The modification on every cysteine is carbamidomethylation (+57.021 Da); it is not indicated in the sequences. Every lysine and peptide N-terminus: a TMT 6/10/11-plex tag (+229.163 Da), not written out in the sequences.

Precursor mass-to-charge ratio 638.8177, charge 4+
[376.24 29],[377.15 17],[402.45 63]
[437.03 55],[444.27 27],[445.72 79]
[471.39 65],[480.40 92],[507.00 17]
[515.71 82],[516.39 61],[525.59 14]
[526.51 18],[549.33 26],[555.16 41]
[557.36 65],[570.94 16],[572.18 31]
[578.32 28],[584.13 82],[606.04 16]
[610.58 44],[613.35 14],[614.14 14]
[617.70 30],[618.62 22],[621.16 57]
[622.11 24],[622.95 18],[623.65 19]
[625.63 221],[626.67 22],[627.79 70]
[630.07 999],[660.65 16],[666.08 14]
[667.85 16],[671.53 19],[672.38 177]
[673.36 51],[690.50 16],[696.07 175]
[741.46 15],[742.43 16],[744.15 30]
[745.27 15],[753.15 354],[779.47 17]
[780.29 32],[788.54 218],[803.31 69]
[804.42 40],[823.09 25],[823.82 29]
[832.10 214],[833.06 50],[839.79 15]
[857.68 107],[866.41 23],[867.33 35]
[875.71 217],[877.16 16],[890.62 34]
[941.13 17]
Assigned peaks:
857.68,y7
696.07,y12++
753.15,y13++ +N
788.54,y14++ +A
832.10,y15++ +S
875.71,y16++ +S
584.13,y16+++
444.27,b2 +TI
557.36,b3 +I
672.38,b4 +D
803.31,b5 +M
890.62,b6 +S
673.36,b4 isotope
804.42,b5 isotope
Ranked matches:
1. TIIDMSSANGVDYVIMGM[+15.9949]PHR	85%
2. TIIDMSSANGVDYVIM[+15.9949]GMPHR	10%
Modified residues: oxidation on M18; Elemental formula: C106[13C]4H179N28[15N]O34S3; Theoretical neutral mass: 2551.2436 Da; Precursor mass error: -0.7 ppm; Explained intensity: 40%; Backbone bonds with an ion: 9 of 20; Protein's organism: Mus musculus; Precursor neutral mass: 2551.242 Da

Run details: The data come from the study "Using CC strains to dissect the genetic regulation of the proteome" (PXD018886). The sample was prepared from Mus musculus. The protease used was trypsin. Spectra were acquired by CID fragmentation; the instrument was Orbitrap Fusion Lumos. Low-resolution MS/MS; allow 0.5 m/z on fragment masses.